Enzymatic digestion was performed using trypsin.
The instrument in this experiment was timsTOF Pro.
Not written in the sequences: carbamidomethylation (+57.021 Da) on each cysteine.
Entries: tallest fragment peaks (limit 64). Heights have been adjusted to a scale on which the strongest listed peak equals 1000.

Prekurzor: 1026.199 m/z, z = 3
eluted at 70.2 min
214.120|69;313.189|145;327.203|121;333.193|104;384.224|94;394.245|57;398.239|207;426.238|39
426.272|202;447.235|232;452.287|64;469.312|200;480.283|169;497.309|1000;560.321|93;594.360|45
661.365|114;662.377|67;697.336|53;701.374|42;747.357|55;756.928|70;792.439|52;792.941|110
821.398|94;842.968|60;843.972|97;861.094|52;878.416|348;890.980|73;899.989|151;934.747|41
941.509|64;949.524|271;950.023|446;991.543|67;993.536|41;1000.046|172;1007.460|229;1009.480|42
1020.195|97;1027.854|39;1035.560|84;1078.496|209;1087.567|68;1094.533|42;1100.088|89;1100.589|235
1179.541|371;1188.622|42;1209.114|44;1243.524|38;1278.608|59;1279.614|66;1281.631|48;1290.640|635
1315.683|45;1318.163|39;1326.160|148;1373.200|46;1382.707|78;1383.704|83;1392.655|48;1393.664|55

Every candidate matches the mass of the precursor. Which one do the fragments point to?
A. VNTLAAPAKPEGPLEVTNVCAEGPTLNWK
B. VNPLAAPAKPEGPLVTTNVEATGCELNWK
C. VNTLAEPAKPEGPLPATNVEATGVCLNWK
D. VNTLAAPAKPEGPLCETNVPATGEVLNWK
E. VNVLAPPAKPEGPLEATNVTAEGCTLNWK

Answer: E
Looking at matched b and y ions, we get 6 for A, 11 for B, 6 for C, 5 for D and 29 for E.

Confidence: 99%
Ions assigned:
214.120  b2
313.189  b3
327.203  int(NVL)
333.193  y2
394.245  int(PPAK)
398.239  int(NVLA)
426.238  int(AKPE)
426.272  b4
447.235  y3
469.312  a5
480.283  b5-NH3
497.309  b5
560.321  y4
594.360  b6
661.365  y5
747.357  y13(2+)
756.928  b15(2+)
792.439  b16(2+)
821.398  y6
842.968  b17(2+)
878.416  y7
890.980  b18-H2O(2+)
899.989  b18(2+)
949.524  b19(2+)
950.023  b19(2+)+i
991.543  b20-NH3(2+)
1000.046  b20(2+)
1007.460  y8
1020.195  p-H2O(3+)
1035.560  b21(2+)
1078.496  y9
1100.088  b22(2+)
1179.541  y10
1278.608  y11
1279.614  y11+i
1281.631  y24-H2O(2+)
1290.640  y24(2+)
1315.683  b26(2+)
1326.160  y25(2+)
1382.707  y26(2+)
1392.655  y12
1393.664  y12+i